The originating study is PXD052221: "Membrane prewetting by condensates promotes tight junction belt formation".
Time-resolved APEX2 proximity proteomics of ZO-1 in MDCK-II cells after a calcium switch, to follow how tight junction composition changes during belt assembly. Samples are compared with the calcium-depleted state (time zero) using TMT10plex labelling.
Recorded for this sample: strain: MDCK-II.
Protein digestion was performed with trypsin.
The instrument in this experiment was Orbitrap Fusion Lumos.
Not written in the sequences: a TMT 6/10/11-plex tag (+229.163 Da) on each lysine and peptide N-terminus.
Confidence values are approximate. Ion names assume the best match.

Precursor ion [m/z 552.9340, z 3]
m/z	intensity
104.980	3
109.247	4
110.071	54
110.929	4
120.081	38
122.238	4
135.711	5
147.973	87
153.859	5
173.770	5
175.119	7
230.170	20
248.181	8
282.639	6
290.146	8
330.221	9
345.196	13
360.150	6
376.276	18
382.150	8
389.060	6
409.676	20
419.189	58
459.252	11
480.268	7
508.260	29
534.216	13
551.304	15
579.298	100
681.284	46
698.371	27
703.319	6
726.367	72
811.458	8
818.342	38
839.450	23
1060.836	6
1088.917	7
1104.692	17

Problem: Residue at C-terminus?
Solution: D, that is, aspartate.

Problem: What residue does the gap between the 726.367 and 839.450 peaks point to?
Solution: The spacing of 113.083 matches leucine or isoleucine (L/I), whose residue mass is 113.084.

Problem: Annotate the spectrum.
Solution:
| m/z | ion |
|---|---|
| 290.146 | y2 +RD |
| 419.189 | y3 +E |
| 534.216 | y4 +D |
| 681.284 | y5 +F |
| 818.342 | y6 +H |
| 409.676 | y6++ |
| 345.196 | b1 +D |
| 508.260 | b2 +Y |
| 579.298 | b3 +A |
| 726.367 | b4 +F |
| 839.450 | b5 +I |
| 480.268 | a2 |
| 551.304 | a3 |
| 698.371 | a4 |
| 811.458 | a5 |
| 110.071 | imm H |
| 120.081 | imm F |
| 230.170 | intact tag |

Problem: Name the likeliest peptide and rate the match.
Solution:
#1 DYAFIHFDERD	very strong, 99%

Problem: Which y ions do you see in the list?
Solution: y2, y3, y4, y5 and y6.

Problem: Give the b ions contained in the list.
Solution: b1, b2, b3, b4 and b5.

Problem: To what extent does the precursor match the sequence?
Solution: The error is +1.1 ppm relative to the theoretical m/z of 552.9334.

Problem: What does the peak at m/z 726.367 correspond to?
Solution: The ion b4 gives the peak at m/z 726.367; it corresponds to the first 4 residues (DYAF), charge 1+.